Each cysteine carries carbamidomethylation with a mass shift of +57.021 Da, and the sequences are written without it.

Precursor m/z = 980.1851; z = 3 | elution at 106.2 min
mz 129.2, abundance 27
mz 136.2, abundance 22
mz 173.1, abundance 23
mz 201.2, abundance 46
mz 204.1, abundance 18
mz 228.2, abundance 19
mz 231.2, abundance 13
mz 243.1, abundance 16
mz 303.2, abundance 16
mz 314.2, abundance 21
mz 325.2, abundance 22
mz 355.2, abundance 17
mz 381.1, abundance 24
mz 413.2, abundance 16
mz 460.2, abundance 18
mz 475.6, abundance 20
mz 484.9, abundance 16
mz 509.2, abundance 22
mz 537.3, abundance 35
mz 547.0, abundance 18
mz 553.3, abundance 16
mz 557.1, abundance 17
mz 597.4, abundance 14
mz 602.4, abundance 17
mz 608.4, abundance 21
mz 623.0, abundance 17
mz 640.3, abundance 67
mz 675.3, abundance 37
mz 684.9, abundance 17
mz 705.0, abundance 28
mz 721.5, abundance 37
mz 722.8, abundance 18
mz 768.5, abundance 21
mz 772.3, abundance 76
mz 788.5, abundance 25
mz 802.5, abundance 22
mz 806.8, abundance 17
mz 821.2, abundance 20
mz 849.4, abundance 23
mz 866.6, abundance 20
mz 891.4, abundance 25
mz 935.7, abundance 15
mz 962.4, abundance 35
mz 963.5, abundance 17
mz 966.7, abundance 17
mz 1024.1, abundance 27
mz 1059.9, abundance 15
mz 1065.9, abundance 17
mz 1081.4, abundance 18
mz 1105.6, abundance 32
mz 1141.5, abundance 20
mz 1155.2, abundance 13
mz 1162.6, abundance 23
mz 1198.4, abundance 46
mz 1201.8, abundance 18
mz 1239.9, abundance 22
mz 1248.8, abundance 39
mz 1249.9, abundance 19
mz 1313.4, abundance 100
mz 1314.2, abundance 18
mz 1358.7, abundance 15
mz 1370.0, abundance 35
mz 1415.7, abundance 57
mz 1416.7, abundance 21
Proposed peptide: no peptide assigned
Precursor neutral mass: 2937.533 Da

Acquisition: The sample is from Danio rerio. Sample details: material: extracellular vesicles. Proteolysis was carried out with trypsin. Which instrument and fragmentation? LTQ Orbitrap and HCD. Fragment tolerance: 0.5 m/z.